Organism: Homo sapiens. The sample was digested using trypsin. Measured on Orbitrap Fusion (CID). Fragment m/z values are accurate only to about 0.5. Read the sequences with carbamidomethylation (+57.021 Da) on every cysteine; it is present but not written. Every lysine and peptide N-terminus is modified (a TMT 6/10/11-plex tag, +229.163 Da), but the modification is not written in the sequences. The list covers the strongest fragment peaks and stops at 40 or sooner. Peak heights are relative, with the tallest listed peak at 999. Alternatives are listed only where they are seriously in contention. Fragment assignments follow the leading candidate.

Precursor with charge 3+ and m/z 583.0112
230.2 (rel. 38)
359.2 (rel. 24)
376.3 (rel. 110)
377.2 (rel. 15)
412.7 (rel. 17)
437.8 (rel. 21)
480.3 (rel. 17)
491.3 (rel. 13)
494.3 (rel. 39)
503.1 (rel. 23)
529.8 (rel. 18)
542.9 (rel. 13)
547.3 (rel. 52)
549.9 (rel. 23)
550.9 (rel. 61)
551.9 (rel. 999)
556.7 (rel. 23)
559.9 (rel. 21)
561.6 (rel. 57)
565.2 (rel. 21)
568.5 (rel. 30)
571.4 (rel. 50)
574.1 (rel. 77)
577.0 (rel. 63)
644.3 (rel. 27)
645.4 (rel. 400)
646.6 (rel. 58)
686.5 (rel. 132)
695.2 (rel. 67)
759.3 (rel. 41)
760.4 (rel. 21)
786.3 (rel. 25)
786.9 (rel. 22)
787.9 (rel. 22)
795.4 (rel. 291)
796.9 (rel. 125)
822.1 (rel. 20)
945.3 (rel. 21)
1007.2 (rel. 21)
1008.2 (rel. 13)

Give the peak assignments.
376.3 y1 +K, 491.3 y2 +D, 645.4 y4 +GP, 644.3 y8^2, 695.2 y9^2 +T, 494.3 b5^2, 551.9 b6^2 +D, 686.5 b9^2 +GPD, 377.2 y1+i, 646.6 y4+i

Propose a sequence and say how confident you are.
ETGKLDGPDK
ID confidence: very high
Other candidates: none

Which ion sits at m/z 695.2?
At m/z 695.2: y9^2, corresponding to the last 9 residues (TGKLDGPDK), charge 2+.

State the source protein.
NAD-dependent protein deacetylase sirtuin-3, mitochondrial (SIRT3, Q9NTG7), residues 390 to 399.

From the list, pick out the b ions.
b5, b6 and b9.

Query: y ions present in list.
y1, y2, y4, y8 and y9.